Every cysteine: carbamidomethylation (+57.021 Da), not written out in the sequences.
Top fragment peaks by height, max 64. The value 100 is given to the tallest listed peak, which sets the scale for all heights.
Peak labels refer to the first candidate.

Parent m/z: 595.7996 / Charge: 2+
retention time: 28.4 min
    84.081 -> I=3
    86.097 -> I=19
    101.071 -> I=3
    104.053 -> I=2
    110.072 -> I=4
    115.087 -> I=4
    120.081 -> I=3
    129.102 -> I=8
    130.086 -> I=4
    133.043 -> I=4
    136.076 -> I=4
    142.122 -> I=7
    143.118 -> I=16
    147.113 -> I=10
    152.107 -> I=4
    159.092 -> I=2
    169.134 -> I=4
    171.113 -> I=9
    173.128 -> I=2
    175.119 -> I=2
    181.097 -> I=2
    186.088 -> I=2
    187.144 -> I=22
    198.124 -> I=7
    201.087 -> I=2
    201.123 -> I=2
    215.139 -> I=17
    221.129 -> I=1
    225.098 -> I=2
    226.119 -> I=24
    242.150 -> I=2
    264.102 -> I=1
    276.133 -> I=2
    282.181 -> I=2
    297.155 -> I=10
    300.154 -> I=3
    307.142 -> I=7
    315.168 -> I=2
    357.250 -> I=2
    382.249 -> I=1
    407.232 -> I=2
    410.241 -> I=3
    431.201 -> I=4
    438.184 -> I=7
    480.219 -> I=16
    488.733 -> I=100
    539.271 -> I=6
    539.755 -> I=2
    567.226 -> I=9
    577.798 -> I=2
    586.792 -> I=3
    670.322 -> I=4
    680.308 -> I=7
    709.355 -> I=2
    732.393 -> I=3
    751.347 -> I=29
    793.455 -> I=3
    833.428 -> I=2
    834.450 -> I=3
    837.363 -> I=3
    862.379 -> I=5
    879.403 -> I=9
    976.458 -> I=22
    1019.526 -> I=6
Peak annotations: 147.113 -> y1 +K | 307.142 -> y2 +C | 438.184 -> y3 +M | 567.226 -> y4 +E | 680.308 -> y5 +I | 751.347 -> y6 +A | 879.403 -> y7 +Q | 976.458 -> y8 +P | 488.733 -> y8++ | 215.139 -> b2 +LT | 129.102 -> y1-H2O | 130.086 -> y1-NH3 | 862.379 -> y7-NH3 | 431.201 -> y7-H2O++ | 480.219 -> y8-NH3++ | 187.144 -> a2 | 586.792 -> p-H2O++ | 198.124 -> int PQ-CO | 226.119 -> int PQ | 297.155 -> int PQA | 410.241 -> int PQAI | 670.322 -> int PQAIEM | 84.081 -> imm(K-NH3) | 86.097 -> imm(L/I) | 101.071 -> imm(Q) | 104.053 -> imm(M) | 133.043 -> imm(C(cam))
Sequences that fit:
  LTPQAIEMCK | very strong
PTMs: only the fixed ones
Molecular formula: C50H87N13O16S2
Theoretical neutral mass: 1189.5835 Da
Bond coverage: 8 of 9
Protein match: Eukaryotic translation initiation factor 3 subunit H (PSYICH_LOCUS9607, A0A9P0GB65)
Protein's organism: Psylliodes chrysocephalus

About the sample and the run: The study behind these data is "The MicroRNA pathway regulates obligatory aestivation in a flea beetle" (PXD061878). The analysed material came from Psylliodes chrysocephalus. The sample: material: whole body, adult females (pool of 4). Peptides were generated by digestion with trypsin. Fragmentation: HCD; instrument: Q Exactive.